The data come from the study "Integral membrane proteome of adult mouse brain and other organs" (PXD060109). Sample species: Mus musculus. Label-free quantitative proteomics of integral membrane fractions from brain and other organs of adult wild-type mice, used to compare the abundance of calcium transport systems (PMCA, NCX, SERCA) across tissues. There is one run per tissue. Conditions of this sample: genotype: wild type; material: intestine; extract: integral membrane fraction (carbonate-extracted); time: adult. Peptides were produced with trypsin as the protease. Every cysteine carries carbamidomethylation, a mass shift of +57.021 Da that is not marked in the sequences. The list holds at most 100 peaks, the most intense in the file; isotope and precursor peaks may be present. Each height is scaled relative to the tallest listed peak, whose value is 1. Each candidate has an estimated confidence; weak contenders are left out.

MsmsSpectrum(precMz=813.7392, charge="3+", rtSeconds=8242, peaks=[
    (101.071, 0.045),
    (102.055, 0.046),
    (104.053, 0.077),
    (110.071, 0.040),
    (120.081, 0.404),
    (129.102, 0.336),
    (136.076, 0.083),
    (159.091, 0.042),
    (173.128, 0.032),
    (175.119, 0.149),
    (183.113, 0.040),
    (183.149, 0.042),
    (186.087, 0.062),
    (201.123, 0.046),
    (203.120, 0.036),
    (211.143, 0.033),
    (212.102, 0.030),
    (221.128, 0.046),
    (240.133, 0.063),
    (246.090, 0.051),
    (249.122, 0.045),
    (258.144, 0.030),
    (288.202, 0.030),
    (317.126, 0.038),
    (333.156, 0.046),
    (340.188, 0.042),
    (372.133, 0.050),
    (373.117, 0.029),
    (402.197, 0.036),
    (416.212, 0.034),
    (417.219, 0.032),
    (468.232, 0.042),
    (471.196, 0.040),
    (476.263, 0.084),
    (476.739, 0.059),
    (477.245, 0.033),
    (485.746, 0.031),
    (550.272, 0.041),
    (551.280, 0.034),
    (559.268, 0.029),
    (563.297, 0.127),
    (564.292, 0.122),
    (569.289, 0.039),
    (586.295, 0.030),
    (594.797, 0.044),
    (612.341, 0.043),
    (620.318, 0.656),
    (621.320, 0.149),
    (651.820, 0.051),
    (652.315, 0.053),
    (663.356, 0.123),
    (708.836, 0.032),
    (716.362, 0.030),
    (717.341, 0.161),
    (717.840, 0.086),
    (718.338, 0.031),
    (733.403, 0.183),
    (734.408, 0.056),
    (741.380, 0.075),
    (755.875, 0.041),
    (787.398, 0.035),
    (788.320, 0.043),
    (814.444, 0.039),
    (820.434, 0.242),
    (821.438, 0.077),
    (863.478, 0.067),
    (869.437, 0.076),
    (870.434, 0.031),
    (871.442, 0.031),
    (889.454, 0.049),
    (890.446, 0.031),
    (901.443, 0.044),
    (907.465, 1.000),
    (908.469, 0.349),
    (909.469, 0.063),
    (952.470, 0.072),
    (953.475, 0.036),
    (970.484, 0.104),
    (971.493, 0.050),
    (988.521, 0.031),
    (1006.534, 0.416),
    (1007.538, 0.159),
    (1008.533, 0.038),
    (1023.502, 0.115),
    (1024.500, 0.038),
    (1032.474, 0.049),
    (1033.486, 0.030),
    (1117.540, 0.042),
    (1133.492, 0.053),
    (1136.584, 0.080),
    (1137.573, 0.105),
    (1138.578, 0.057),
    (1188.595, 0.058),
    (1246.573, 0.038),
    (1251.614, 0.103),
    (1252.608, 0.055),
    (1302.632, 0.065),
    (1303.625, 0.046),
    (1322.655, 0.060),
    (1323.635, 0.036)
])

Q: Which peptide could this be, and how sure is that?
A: GSEKPLEQTFANMVSSLGSGMIR
Confidence: 99%

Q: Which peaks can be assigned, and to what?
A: 175.12 y1, 288.20 y2, 476.26 y4, 563.30 y5, 620.32 y6, 733.40 y7, 820.43 y8, 907.47 y9, 1006.53 y10, 1137.57 y11, 569.29 y11++, 1251.61 y12, 1322.66 y13, 402.20 b4, 612.34 b6, 741.38 b7, 869.44 b8, 970.48 b9, 485.75 b9++, 1188.60 b11, 594.80 b11++, 1302.63 b12, 651.82 b12++, 717.34 b13++, 889.45 y9-H2O, 890.45 y9-NH3, 988.52 y10-H2O, 952.47 b9-H2O, 476.74 b9-H2O++, 550.27 b10-H2O++, 901.44 b17-H2O++, 173.13 internal-SL-CO, 183.11 internal-SL-H2O, 183.15 internal-PL-CO, 186.09 internal-AN, 201.12 internal-SL, 211.14 internal-PL, 221.13 internal-TF-CO, 240.13 internal-EK-H2O, 246.09 internal-NM, 249.12 internal-TF, 258.14 internal-EK, 317.13 internal-ANM, 333.16 internal-FAN, 340.19 internal-PLE, 716.36 internal-PLEQTF, 101.07 imm. Q, 102.06 imm. E, 104.05 imm. M, 120.08 imm. F, 477.25 b9-H2O++ M+1, 621.32 y6 M+1, 717.84 b13++ M+1, 718.34 b13++ M+2, 734.41 y7 M+1, 821.44 y8 M+1, 870.43 b8 M+1, 871.44 b8 M+2, 908.47 y9 M+1, 909.47 y9 M+2, 953.48 b9-H2O M+1, 971.49 b9 M+1, 1007.54 y10 M+1, 1008.53 y10 M+2, 1138.58 y11 M+1, 1252.61 y12 M+1, 1303.63 b12 M+1
Likely co-fragmented peptide: TKGEPCDPTFILGCAPCNVICSIVFQNR [z=4] - 416.21 b4, 417.22 y3, 564.29 y4, 663.36 y5, 788.32 b7, 863.48 y7, 1023.50 y8, 1133.49 b10, 1136.58 y9, 1246.57 b11